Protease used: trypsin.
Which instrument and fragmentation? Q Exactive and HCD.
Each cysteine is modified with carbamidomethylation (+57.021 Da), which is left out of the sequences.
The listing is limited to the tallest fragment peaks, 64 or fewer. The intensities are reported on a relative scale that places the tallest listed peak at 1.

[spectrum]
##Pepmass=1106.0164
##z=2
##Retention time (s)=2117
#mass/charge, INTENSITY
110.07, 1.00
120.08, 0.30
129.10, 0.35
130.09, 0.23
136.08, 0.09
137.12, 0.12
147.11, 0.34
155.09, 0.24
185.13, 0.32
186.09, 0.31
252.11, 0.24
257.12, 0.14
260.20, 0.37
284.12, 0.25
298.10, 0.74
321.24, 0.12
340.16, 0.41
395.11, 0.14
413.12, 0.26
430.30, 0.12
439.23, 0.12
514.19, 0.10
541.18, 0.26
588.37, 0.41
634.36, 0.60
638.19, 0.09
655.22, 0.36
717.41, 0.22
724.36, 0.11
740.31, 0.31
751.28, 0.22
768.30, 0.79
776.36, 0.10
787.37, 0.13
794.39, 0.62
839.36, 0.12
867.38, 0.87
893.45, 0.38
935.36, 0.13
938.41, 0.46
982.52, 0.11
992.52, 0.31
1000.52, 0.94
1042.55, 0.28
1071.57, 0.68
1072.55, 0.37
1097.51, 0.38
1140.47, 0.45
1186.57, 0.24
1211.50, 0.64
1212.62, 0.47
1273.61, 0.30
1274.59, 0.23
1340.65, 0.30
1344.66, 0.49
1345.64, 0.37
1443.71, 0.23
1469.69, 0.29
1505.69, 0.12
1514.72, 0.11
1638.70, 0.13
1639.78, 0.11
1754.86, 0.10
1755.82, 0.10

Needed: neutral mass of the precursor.
It is 2210.018 Da, since (m/z − 1.00728) × 2 gives that value.

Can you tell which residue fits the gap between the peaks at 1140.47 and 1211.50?
They sit 71.03 apart, and that matches alanine (A) (residue mass 71.04).

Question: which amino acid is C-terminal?
Lysine, K.

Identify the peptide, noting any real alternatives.
1) HCDQNLVASDAPGEEGTGILK - 99%

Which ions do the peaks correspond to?
147.11: y1; 260.20: y2; 430.30: y4; 588.37: y6; 717.41: y7; 1000.52: y10; 1071.57: y11; 1186.57: y12; 1273.61: y13; 1344.66: y14; 1443.71: y15; 298.10: b2; 413.12: b3; 541.18: b4; 655.22: b5; 768.30: b6; 867.38: b7; 938.41: b8; 1140.47: b10; 1211.50: b11; 129.10: y1-H2O; 130.09: y1-NH3; 982.52: y10-H2O; 395.11: b3-H2O; 638.19: b5-NH3; 751.28: b6-NH3; 740.31: a6; 1097.51: prec-NH3++; 284.12: int. DAP; 110.07: immonium H

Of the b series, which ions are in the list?
b2, b3, b4, b5, b6, b7, b8, b10 and b11.

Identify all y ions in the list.
y1, y2, y4, y6, y7, y10, y11, y12, y13, y14 and y15.

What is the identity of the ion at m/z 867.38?
m/z 867.38 is due to b7, that is, the first 7 residues (HCDQNLV), charge 1+.

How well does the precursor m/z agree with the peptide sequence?
Against the calculated m/z of 1106.0210, the error is -4.1 ppm.